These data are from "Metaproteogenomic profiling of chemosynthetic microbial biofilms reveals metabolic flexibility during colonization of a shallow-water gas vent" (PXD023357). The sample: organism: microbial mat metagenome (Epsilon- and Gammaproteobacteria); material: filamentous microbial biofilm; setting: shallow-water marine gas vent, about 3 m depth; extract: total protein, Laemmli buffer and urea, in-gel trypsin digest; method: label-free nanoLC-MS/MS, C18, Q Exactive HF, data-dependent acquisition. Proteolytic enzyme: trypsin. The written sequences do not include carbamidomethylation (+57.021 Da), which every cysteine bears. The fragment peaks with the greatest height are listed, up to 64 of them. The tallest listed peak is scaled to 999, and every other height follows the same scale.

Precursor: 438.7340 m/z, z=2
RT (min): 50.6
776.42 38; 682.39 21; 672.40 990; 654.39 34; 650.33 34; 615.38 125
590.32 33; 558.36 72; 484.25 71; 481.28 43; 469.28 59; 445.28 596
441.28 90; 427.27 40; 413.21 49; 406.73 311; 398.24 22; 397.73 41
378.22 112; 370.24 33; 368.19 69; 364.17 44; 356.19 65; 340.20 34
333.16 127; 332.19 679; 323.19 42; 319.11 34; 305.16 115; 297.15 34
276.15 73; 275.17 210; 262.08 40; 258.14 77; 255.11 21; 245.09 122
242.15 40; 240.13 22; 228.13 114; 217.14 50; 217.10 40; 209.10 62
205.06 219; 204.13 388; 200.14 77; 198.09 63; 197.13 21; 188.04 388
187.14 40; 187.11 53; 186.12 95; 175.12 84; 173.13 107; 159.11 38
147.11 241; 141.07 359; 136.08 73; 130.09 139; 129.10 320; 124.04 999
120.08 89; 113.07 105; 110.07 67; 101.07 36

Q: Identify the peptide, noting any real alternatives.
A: GM[Oxidation]GGILGAGK, 99%

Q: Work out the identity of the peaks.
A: 129.10 [y1-18], 130.09 [y1-17], 141.07 [b2-64], 147.11 [y1], 186.12 [y2-18], 187.11 [y2-17], 198.09 [b3-64], 204.13 [y2], 205.06 [b2], 228.13 [int GGI], 242.15 [int LGA], 255.11 [b4-64], 258.14 [y3-17], 262.08 [b3], 275.17 [y3], 319.11 [b4], 332.19 [y4], 368.19 [b5-64], 406.73 [parent-64^2], 445.28 [y5], 481.28 [b6-64], 558.36 [y6], 615.38 [y7], 672.40 [y8]